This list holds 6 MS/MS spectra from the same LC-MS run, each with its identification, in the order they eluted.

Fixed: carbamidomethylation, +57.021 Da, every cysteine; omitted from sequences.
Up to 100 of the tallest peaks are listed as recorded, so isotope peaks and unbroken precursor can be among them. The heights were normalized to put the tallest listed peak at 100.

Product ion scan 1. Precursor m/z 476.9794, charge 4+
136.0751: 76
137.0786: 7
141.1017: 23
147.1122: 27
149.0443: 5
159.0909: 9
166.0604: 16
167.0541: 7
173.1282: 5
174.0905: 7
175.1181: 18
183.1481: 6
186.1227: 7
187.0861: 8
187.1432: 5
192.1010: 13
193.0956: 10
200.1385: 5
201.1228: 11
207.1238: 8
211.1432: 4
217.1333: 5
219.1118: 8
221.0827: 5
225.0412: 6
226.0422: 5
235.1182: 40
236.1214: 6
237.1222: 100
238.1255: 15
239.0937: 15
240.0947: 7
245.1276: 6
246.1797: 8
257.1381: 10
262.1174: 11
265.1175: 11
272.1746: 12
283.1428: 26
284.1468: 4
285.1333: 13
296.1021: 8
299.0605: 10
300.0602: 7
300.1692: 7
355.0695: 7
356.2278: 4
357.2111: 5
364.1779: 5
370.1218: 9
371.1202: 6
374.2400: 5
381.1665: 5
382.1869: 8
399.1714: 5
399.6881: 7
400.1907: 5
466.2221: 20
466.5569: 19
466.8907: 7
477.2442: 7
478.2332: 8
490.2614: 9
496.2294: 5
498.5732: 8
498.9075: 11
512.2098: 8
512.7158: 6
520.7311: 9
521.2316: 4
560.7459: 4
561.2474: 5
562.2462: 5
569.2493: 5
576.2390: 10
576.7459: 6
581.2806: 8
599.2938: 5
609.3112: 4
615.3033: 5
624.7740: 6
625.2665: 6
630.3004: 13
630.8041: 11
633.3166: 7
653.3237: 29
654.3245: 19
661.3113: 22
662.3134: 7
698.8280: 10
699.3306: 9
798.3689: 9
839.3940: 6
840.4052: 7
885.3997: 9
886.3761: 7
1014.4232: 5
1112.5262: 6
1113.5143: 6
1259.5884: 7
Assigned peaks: 147.1122 -> y(1) +K, 246.1797 -> y(2) +V, 374.2400 -> y(3) +Q, 661.3113 -> y(6) +GS(fo)D, 798.3689 -> y(7) +H, 399.6881 -> y(7)^2, 885.3997 -> y(8) +S, 1112.5262 -> y(10) +NL, 1259.5884 -> y(11) +F, 630.3004 -> y(11)^2, 698.8280 -> y(12)^2 +H, 466.2221 -> y(12)^3, 498.5732 -> y(13)^3 +P, 265.1175 -> b(2) +TY, 356.2278 -> y(3)-H2O, 357.2111 -> y(3)-NH3, 237.1222 -> a(2), 382.1869 -> int(FPH), 496.2294 -> int(PHFN), 609.3112 -> int(PHFNL), 136.0751 -> Y immonium, 137.0786 -> Y immonium M+1, 238.1255 -> a(2) M+1, 400.1907 -> y(7)^2 M+1, 466.5569 -> y(12)^3 M+1, 466.8907 -> y(12)^3 M+2, 498.9075 -> y(13)^3 M+1, 630.8041 -> y(11)^2 M+1, 662.3134 -> y(6) M+1, 699.3306 -> y(12)^2 M+1
Best candidate: TYFPHFNLSHGS(fo)DQVK, very likely
Chemical formula: C87H121N23O26
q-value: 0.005
Observed mass: 1903.888 Da

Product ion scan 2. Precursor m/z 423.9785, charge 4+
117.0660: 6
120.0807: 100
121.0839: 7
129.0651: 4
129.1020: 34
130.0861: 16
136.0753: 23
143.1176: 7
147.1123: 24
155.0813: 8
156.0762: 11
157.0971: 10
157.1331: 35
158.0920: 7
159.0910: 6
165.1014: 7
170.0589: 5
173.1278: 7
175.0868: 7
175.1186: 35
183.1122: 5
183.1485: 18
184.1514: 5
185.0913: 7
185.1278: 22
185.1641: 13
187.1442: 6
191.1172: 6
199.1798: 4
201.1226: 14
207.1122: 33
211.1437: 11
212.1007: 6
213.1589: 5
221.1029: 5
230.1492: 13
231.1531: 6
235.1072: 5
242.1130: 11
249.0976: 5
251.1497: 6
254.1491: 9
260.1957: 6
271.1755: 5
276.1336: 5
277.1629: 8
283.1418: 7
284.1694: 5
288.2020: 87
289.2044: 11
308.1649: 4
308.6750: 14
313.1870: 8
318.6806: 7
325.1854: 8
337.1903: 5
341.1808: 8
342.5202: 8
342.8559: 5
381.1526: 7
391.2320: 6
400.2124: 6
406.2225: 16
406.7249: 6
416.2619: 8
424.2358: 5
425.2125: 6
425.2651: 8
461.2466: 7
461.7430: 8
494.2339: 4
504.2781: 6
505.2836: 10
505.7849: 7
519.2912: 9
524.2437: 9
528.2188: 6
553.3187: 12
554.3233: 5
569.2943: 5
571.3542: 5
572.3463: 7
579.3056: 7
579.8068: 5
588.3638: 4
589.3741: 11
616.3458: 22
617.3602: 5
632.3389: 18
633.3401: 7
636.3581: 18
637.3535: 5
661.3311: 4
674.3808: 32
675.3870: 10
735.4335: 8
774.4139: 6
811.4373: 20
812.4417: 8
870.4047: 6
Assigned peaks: 175.1186 -> y(1) +R, 288.2020 -> y(2) +L, 416.2619 -> y(3) +Q, 553.3187 -> y(4) +H, 277.1629 -> y(4)^2, 400.2124 -> y(6)^2 +VM(ox), 505.2836 -> y(8)^2 +PL, 337.1903 -> y(8)^3, 185.0913 -> b(2) +SP, 242.1130 -> b(3) +G, 341.1808 -> b(4) +V, 569.2943 -> b(6) +ID, 158.0920 -> y(1)-NH3, 271.1755 -> y(2)-NH3, 636.3581 -> y(5)-CH4SO, 157.0971 -> a(2), 313.1870 -> a(4), 254.1491 -> int(PGV), 325.1854 -> int(NPL), 289.2044 -> y(2) M+1, 505.7849 -> y(8)^2 M+1, 554.3233 -> y(4) M+1
Best candidate: SPGVIDNPLVM(ox)HQLR via the M+1 peak, near certain
Chemical formula: C73H122N22O22S
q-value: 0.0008
Observed mass: 1691.885 Da (M+1 peak)

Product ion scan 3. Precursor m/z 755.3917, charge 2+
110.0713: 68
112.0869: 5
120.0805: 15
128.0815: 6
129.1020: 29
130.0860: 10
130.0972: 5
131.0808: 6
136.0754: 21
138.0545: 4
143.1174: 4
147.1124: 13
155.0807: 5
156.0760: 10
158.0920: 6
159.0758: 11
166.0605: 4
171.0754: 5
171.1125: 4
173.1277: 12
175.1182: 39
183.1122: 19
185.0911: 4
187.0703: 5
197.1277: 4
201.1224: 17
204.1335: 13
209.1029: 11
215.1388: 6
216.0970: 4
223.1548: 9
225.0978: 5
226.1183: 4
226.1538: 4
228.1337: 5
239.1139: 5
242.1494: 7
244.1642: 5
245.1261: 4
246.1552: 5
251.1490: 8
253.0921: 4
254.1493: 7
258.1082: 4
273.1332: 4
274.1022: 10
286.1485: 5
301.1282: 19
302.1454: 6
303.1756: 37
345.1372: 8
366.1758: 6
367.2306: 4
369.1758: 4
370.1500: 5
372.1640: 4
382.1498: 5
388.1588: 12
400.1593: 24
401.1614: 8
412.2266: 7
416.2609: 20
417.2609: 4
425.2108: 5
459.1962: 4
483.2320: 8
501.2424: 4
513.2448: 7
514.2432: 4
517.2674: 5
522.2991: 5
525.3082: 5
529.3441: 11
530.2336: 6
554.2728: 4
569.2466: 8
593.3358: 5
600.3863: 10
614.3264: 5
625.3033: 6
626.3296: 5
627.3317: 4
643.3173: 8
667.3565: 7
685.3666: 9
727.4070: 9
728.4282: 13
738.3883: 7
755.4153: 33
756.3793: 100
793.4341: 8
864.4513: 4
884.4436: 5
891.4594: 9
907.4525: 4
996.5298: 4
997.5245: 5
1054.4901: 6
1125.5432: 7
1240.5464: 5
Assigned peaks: 147.1124 -> y(1) +K, 204.1335 -> y(2) +G, 996.5298 -> y(10), 400.1593 -> b(3) +FDH, 513.2448 -> b(4) +I, 626.3296 -> b(5) +L, 129.1020 -> y(1)-H2O, 130.0860 -> y(1)-NH3, 382.1498 -> b(3)-H2O, 372.1640 -> a(3), 228.1337 -> int(AVG), 366.1758 -> int(DHI), 110.0713 -> H immonium, 120.0805 -> F immonium, 136.0754 -> Y immonium, 401.1614 -> b(3) M+1, 514.2432 -> b(4) M+1, 627.3317 -> b(5) M+1, 997.5245 -> y(10) M+1
Best candidate: FDHILYTGSTAVGK via the M+1 peak, very likely
Chemical formula: C69H105N17O21
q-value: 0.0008
Observed mass: 1508.769 Da (M+1 peak)

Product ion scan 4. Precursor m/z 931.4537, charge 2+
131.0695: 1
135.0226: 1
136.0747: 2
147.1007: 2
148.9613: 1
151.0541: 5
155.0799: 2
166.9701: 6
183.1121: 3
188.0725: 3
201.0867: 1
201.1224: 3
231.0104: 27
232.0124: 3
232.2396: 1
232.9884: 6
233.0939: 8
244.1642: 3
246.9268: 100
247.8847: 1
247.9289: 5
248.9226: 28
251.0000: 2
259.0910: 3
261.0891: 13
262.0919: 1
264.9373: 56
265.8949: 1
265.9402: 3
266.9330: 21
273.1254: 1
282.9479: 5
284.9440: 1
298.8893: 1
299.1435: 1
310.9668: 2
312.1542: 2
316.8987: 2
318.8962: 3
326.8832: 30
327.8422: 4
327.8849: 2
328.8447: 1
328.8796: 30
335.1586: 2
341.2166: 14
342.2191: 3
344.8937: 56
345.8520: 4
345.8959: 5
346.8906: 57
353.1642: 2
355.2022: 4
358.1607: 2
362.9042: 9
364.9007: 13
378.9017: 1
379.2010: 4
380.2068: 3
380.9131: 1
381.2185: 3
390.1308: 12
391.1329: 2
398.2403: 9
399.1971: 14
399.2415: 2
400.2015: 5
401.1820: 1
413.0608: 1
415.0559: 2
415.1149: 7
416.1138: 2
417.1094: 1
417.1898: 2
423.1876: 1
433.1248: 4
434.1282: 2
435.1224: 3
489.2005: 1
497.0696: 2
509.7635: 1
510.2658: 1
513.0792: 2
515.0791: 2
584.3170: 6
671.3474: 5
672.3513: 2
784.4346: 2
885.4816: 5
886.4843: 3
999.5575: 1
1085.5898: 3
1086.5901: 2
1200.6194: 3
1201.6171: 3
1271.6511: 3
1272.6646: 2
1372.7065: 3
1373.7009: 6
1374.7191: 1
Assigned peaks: 244.1642 -> y(2) +PK, 341.2166 -> y(3) +P, 398.2403 -> y(4) +G, 584.3170 -> y(5) +W, 671.3474 -> y(6) +S, 784.4346 -> y(7) +L, 885.4816 -> y(8) +T, 1085.5898 -> y(10) +SI, 1200.6194 -> y(11) +D, 1271.6511 -> y(12) +A, 1372.7065 -> y(13) +T, 261.0891 -> b(2) +ME, 390.1308 -> b(3) +E, 489.2005 -> b(4) +V, 233.0939 -> a(2), 262.0919 -> b(2) M+1, 342.2191 -> y(3) M+1, 391.1329 -> b(3) M+1, 399.2415 -> y(4) M+1, 672.3513 -> y(6) M+1, 886.4843 -> y(8) M+1, 1086.5901 -> y(10) M+1, 1201.6171 -> y(11) M+1, 1272.6646 -> y(12) M+1, 1373.7009 -> y(13) M+1
Best candidate: MEEVTADSITLSWGPPK via the M+1 peak, very likely
Chemical formula: C82H129N19O28S
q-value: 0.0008
Observed mass: 1860.893 Da (M+1 peak)

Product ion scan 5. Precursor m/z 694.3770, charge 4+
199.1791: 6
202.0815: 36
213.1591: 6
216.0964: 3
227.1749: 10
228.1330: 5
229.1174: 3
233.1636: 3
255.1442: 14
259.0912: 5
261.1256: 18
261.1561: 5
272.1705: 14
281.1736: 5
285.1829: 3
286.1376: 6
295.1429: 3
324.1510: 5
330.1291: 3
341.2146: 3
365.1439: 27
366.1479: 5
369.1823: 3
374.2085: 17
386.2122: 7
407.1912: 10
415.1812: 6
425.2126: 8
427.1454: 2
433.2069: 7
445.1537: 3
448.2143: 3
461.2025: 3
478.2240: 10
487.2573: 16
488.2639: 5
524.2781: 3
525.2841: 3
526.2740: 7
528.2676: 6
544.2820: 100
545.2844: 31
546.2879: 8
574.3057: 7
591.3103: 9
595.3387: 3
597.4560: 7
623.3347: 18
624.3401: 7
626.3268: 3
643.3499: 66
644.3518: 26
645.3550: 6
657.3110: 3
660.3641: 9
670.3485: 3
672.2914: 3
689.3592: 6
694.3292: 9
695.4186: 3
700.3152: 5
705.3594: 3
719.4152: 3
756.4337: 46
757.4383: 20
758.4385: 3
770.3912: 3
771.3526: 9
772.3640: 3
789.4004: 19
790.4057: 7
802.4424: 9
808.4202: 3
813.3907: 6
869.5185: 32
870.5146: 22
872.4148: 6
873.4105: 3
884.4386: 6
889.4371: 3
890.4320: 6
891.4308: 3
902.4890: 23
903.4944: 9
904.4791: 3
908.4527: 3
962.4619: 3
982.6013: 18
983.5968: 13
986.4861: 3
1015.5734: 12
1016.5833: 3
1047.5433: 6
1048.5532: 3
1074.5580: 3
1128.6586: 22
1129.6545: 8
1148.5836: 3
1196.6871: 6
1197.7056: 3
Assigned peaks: 272.1705 -> y(2) +PR, 386.2122 -> y(3) +N, 487.2573 -> y(4) +T, 544.2820 -> y(5) +G, 643.3499 -> y(6) +V, 756.4337 -> y(7) +L, 869.5185 -> y(8) +L, 982.6013 -> y(9) +I, 1196.6871 -> y(11) +DV, 202.0815 -> b(2) +SN, 365.1439 -> b(3) +Y, 478.2240 -> b(4) +L, 591.3103 -> b(5) +L, 705.3594 -> b(6) +N, 1148.5836 -> b(11), 255.1442 -> y(2)-NH3, 369.1823 -> y(3)-NH3, 526.2740 -> y(5)-H2O, 626.3268 -> y(6)-NH3, 461.2025 -> b(4)-NH3, 889.4371 -> b(8)-H2O, 890.4320 -> b(8)-NH3, 199.1791 -> int(LL-CO), 213.1591 -> int(VI), 216.0964 -> int(NT), 227.1749 -> int(LL), 228.1330 -> int(LN), 229.1174 -> int(VE), 259.0912 -> int(EE), 286.1376 -> int(GVE), 330.1291 -> int(EEA), 341.2146 -> int(LLN), 415.1812 -> int(GVEE), 445.1537 -> int(EEAD), 366.1479 -> b(3) M+1, 488.2639 -> y(4) M+1, 545.2844 -> y(5) M+1, 546.2879 -> y(5) M+2, 644.3518 -> y(6) M+1, 645.3550 -> y(6) M+2, 757.4383 -> y(7) M+1, 758.4385 -> y(7) M+2, 870.5146 -> y(8) M+1, 891.4308 -> b(8)-NH3 M+1, 983.5968 -> y(9) M+1
Best candidate: SNYLLNTTIAGVEEADVILLVGTNPR via the M+2 peak, near certain
Chemical formula: C122H202N32O41
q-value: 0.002
Observed mass: 2773.479 Da (M+2 peak)

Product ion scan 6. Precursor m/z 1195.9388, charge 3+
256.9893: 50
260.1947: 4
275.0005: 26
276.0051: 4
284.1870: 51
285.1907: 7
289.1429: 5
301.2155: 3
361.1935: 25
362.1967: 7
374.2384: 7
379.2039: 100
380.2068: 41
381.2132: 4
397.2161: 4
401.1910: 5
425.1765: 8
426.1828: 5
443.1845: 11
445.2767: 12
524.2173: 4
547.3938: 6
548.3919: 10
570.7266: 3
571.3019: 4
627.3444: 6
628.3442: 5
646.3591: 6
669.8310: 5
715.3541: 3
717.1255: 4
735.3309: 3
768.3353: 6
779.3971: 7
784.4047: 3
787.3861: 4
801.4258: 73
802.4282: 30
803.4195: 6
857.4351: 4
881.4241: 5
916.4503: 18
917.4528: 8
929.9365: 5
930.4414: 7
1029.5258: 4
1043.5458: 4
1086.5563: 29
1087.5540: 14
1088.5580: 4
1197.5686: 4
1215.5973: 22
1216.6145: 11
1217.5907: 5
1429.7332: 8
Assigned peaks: 260.1947 -> y(2) +LK, 374.2384 -> y(3) +N, 445.2767 -> y(4) +A, 801.4258 -> y(7) +PQM, 916.4503 -> y(8) +D, 1029.5258 -> y(9) +I, 1086.5563 -> y(10) +G, 1215.5973 -> y(11) +E, 1429.7332 -> y(13) +TI, 768.3353 -> b(6), 881.4241 -> b(7) +I, 784.4047 -> y(7)-NH3, 802.4282 -> y(7) M+1, 917.4528 -> y(8) M+1, 1087.5540 -> y(10) M+1, 1088.5580 -> y(10) M+2
Best candidate: VMCTYLITSVTSLTEELTITIEGIDPQMANLK via the M+1 peak, very likely
Chemical formula: C156H262N36O53S3
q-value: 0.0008
Observed mass: 3584.795 Da (M+1 peak)

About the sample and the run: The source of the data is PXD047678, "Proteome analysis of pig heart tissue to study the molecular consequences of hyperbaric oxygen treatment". Material from Sus scrofa domesticus was analysed. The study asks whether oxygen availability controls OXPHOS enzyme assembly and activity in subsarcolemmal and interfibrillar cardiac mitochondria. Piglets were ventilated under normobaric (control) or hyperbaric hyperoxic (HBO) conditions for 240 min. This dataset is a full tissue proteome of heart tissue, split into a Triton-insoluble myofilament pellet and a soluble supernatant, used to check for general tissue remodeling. Heart tissue minced, Triton X-100 extraction into pellet (myofilaments) and supernatant, SDS solubilisation, FASP digestion, C18/SCX stage-tip fractionation; nanoLC-MS/MS on Q Exactive, C18 column, data-dependent acquisition, positive mode. The sample: material: heart tissue (left ventricle); treatment: control (normobaric ventilation); extract: Triton X-100 soluble supernatant. Proteins were cut into peptides with trypsin. Instrument and fragmentation method: Q Exactive, HCD.